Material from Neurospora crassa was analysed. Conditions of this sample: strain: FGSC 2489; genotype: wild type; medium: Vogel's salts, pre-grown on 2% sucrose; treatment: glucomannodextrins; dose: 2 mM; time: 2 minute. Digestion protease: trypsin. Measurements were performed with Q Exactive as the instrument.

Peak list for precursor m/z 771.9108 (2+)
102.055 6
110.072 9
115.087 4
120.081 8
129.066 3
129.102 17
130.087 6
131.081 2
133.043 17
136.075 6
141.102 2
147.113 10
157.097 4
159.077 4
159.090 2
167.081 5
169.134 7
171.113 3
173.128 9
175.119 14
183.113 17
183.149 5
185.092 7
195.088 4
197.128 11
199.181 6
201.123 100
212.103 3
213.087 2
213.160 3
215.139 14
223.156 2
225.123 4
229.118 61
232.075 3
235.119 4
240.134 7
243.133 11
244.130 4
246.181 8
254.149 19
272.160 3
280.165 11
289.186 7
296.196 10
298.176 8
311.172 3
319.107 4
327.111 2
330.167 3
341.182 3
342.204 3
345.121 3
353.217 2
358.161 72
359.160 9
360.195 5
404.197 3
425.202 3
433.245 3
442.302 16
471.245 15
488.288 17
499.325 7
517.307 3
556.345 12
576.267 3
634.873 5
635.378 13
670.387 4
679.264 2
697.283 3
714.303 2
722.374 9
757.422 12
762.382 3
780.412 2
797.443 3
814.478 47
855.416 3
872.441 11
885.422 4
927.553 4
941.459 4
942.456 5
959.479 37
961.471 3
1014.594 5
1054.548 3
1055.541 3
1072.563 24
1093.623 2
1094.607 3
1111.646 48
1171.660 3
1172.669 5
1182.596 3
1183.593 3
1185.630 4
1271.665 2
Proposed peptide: DIEILSDSNGGPVVK (prob. 90%)
Modified residues: none; Formula: C66H111N17O25; Precursor mass error: +8.6 ppm; Explained intensity: 55%; Cleavages seen: 12 of 14; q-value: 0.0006
Annotation: imm(E) = 102.055, y1-H2O = 129.102, y1-NH3 = 130.087, y1 = 147.113, int PV-CO = 169.134, int PV = 197.128, a2 = 201.123, int GGP = 212.103, int IE-CO = 215.139, int IE-H2O = 225.123, b2 = 229.118, int IE = 243.133, y2 = 246.181, int GPV = 254.149, int PVV = 296.196, int GGPV = 311.172, a3 = 330.167, int GPVV = 353.217, b3 = 358.161, y4 = 442.302, b4 = 471.245, y5 = 499.325, y6 = 556.345, y7 = 670.387, y8 = 757.422, b8-H2O = 855.416, y9 = 872.441, y10-NH3 = 942.456, y10 = 959.479, y11-H2O = 1054.548, y11-NH3 = 1055.541, y11 = 1072.563